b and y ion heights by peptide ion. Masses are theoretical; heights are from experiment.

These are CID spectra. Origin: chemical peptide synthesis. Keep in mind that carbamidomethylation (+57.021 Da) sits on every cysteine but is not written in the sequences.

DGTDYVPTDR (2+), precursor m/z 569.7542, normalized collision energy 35
(175.119 | 2) [y1]|(274.103 | 3) [b3]|(389.130 | 6) [b4]|
(391.194 | 2) [y3]|(483.730 | 4) [y8^2+]|(488.246 | 100) [y4]|
(512.241 | 2) [y9^2+]|(552.194 | 28) [b5]|(587.315 | 31) [y5]|
(651.262 | 43) [b6]|(750.378 | 14) [y6]|(865.405 | 10) [y7]|
(964.389 | 1) [b9]

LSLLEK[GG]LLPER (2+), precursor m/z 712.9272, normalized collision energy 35
(304.162 | 1) [y2]|(314.207 | 3) [b3]|(399.740 | 1) [b6^2+]|
(401.214 | 100) [y3]|(427.292 | 1) [b4]|(514.298 | 36) [y4]|
(556.334 | 7) [b5]|(612.869 | 8) [y9^2+]|(627.382 | 15) [y5]|
(656.385 | 13) [y10^2+]|(798.472 | 8) [b6]|(869.520 | 10) [y6]|
(911.556 | 22) [b7]|(998.563 | 12) [y7]|(1024.640 | 83) [b8]|
(1111.647 | 4) [y8]|(1121.693 | 1) [b9]|(1250.735 | 3) [b10]

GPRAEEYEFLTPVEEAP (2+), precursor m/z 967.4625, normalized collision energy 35
(511.262 | 1) [b5]|(544.261 | 3) [y5]|(596.785 | 1) [b10^2+]|
(640.305 | 3) [b6]|(641.314 | 24) [y6]|(695.836 | 1) [b12^2+]|
(742.362 | 13) [y7]|(803.368 | 11) [b7]|(809.891 | 4) [b14^2+]|
(855.446 | 2) [y8]|(874.412 | 7) [b15^2+]|(890.425 | 1) [y15^2+]|
(909.931 | 100) [b16^2+]|(932.411 | 10) [b8]|(938.952 | 4) [y16^2+]|
(1002.514 | 4) [y9]|(1079.479 | 4) [b9]|(1131.557 | 1) [y10]|
(1192.563 | 24) [b10]|(1293.611 | 44) [b11]|(1294.620 | 18) [y11]|
(1390.664 | 8) [b12]|(1489.732 | 7) [b13]

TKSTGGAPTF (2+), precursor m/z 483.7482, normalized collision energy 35
(166.086 | 13) [y1]|(230.150 | 11) [b2]|(267.134 | 6) [y2]|
(317.182 | 2) [b3]|(350.685 | 4) [b8^2+]|(364.187 | 59) [y3]|
(401.209 | 11) [b9^2+]|(418.230 | 8) [b4]|(433.224 | 2) [y9^2+]|
(435.224 | 8) [y4]|(475.251 | 100) [b5]|(532.273 | 7) [b6]|
(549.267 | 8) [y6]|(603.310 | 55) [b7]|(650.314 | 3) [y7]|
(700.362 | 18) [b8]|(737.346 | 17) [y8]|(801.410 | 29) [b9]

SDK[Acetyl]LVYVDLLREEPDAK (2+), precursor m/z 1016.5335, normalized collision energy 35
(333.177 | 5) [y3]|(373.172 | 29) [b3]|(430.230 | 31) [y4]|
(481.745 | 3) [b8^2+]|(486.256 | 31) [b4]|(535.796 | 7) [y9^2+]|
(538.287 | 1) [b9^2+]|(559.272 | 10) [y5]|(585.324 | 25) [b5]|
(593.309 | 6) [y10^2+]|(688.315 | 16) [y6]|(724.375 | 9) [y12^2+]|
(748.388 | 20) [b6]|(773.909 | 14) [y13^2+]|(830.451 | 21) [y14^2+]|
(844.416 | 36) [y7]|(847.456 | 41) [b7]|(850.449 | 51) [b14^2+]|
(915.504 | 65) [y15^2+]|(943.481 | 36) [b16^2+]|(957.500 | 27) [y8]|
(962.483 | 17) [b8]|(973.017 | 14) [y16^2+]|(1070.584 | 73) [y9]|
(1075.567 | 2) [b9]|(1185.611 | 68) [y10]|(1188.651 | 7) [b10]|
(1284.679 | 41) [y11]|(1344.752 | 37) [b11]|(1447.743 | 98) [y12]|
(1473.795 | 12) [b12]|(1546.811 | 29) [y13]|(1602.837 | 100) [b13]|
(1659.895 | 13) [y14]|(1699.890 | 2) [b14]|(1814.917 | 94) [b15]|
(1885.954 | 14) [b16]

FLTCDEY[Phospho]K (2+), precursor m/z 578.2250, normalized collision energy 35
(261.160 | 20) [b2]|(362.207 | 7) [b3]|(390.142 | 14) [y2]|
(448.149 | 29) [y6^2+]|(504.691 | 6) [y7^2+]|(519.185 | 5) [y3]|
(522.238 | 4) [b4]|(634.212 | 9) [y4]|(637.265 | 3) [b5]|
(766.308 | 6) [b6]|(794.243 | 16) [y5]|(895.290 | 100) [y6]|
(1008.374 | 4) [y7]|(1009.337 | 2) [b7]

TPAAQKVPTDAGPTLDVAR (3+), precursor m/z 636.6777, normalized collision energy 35
(199.108 | 7) [b2]|(246.156 | 3) [y2]|(270.145 | 13) [b3]|
(337.695 | 1) [y6^2+]|(341.182 | 11) [b4]|(345.224 | 18) [y3]|
(348.706 | 2) [b7^2+]|(386.222 | 81) [y7^2+]|(397.232 | 4) [b8^2+]|
(414.732 | 14) [y8^2+]|(447.756 | 10) [b9^2+]|(450.251 | 4) [y9^2+]|
(460.251 | 31) [y4]|(469.241 | 15) [b5]|(505.269 | 39) [b10^2+]|
(507.764 | 4) [y10^2+]|(540.788 | 24) [b11^2+]|(558.288 | 5) [y11^2+]|
(569.299 | 37) [b12^2+]|(573.336 | 33) [y5]|(597.336 | 41) [b6]|
(606.815 | 57) [y12^2+]|(617.825 | 5) [b13^2+]|(656.349 | 14) [y13^2+]|
(668.349 | 8) [b14^2+]|(674.383 | 24) [y6]|(696.404 | 40) [b7]|
(720.396 | 12) [y14^2+]|(724.891 | 5) [b15^2+]|(771.436 | 95) [y7]|
(782.404 | 19) [b16^2+]|(784.426 | 34) [y15^2+]|(793.457 | 2) [b8]|
(819.944 | 46) [y16^2+]|(828.457 | 72) [y8]|(831.938 | 1) [b17^2+]|
(855.463 | 100) [y17^2+]|(867.457 | 2) [b18^2+]|(894.504 | 6) [b9]|
(899.495 | 34) [y9]|(903.989 | 7) [y18^2+]|(1009.531 | 8) [b10]|
(1014.521 | 14) [y10]|(1080.568 | 16) [b11]|(1115.569 | 5) [y11]|
(1137.590 | 25) [b12]|(1212.622 | 19) [y12]|(1311.690 | 1) [y13]

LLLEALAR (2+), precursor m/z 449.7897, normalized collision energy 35
(175.119 | 2) [y1]|(227.175 | 48) [b2]|(246.156 | 8) [y2]|
(336.706 | 15) [y6^2+]|(340.259 | 12) [b3]|(359.240 | 8) [y3]|
(393.248 | 4) [y7^2+]|(430.277 | 15) [y4]|(469.302 | 7) [b4]|
(540.339 | 5) [b5]|(559.320 | 26) [y5]|(653.423 | 6) [b6]|
(672.404 | 100) [y6]|(724.460 | 3) [b7]|(785.488 | 3) [y7]

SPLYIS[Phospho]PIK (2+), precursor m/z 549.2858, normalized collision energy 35
(185.092 | 17) [b2]|(260.197 | 2) [y2]|(262.628 | 12) [y4^2+]|
(298.176 | 45) [b3]|(319.170 | 1) [y5^2+]|(357.250 | 33) [y3]|
(400.701 | 3) [y6^2+]|(457.243 | 63) [y7^2+]|(461.239 | 45) [b4]|
(505.770 | 57) [y8^2+]|(524.248 | 60) [y4]|(574.324 | 24) [b5]|
(637.332 | 86) [y5]|(741.322 | 3) [b6]|(800.395 | 100) [y6]|
(838.375 | 1) [b7]|(913.479 | 53) [y7]|(951.459 | 11) [b8]

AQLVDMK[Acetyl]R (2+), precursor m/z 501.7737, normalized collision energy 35
(175.119 | 3) [y1]|(200.103 | 50) [b2]|(296.150 | 2) [y4^2+]|
(313.187 | 42) [b3]|(345.224 | 7) [y2]|(345.684 | 1) [y5^2+]|
(402.226 | 6) [y6^2+]|(412.255 | 25) [b4]|(466.255 | 6) [y7^2+]|
(476.265 | 12) [y3]|(527.282 | 5) [b5]|(591.292 | 61) [y4]|
(658.323 | 2) [b6]|(690.360 | 73) [y5]|(803.444 | 100) [y6]|
(828.428 | 6) [b7]

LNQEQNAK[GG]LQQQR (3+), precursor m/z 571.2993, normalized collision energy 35
(175.119 | 3) [y1]|(216.122 | 1) [y3^2+]|(228.134 | 11) [b2]|
(280.151 | 3) [y4^2+]|(303.178 | 7) [y2]|(336.693 | 5) [y5^2+]|
(356.193 | 12) [b3]|(431.236 | 22) [y3]|(457.762 | 20) [y6^2+]|
(485.235 | 26) [b4]|(493.281 | 27) [y7^2+]|(520.760 | 16) [b8^2+]|
(550.302 | 39) [y8^2+]|(559.295 | 100) [y4]|(613.294 | 13) [b5]|
(614.331 | 15) [y9^2+]|(641.331 | 7) [b10^2+]|(672.379 | 42) [y5]|
(678.853 | 31) [y10^2+]|(705.360 | 19) [b11^2+]|(727.337 | 15) [b6]|
(742.882 | 43) [y11^2+]|(769.390 | 21) [b12^2+]|(798.374 | 15) [b7]|
(799.903 | 31) [y12^2+]|(914.517 | 3) [y6]|(985.554 | 2) [y7]|
(1040.512 | 2) [b8]

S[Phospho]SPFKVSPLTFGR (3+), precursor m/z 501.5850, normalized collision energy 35
(175.119 | 7) [y1]|(190.108 | 2) [y3^2+]|(232.140 | 8) [y2]|
(240.632 | 11) [y4^2+]|(255.038 | 6) [b2]|(297.174 | 1) [y5^2+]|
(314.131 | 8) [b5^2+]|(345.700 | 60) [y6^2+]|(352.090 | 2) [b3]|
(363.665 | 3) [b6^2+]|(379.209 | 24) [y3]|(389.216 | 27) [y7^2+]|
(407.181 | 100) [b7^2+]|(438.751 | 7) [y8^2+]|(455.707 | 13) [b8^2+]|
(480.257 | 82) [y4]|(512.249 | 6) [b9^2+]|(562.773 | 21) [b10^2+]|
(576.332 | 5) [y10^2+]|(593.341 | 6) [y5]|(624.859 | 36) [y11^2+]|
(627.254 | 12) [b5]|(636.307 | 3) [b11^2+]|(664.818 | 3) [b12^2+]|
(690.393 | 20) [y6]|(726.322 | 10) [b6]|(777.425 | 8) [y7]|
(813.354 | 17) [b7]|(876.494 | 1) [y8]|(1023.491 | 2) [b9]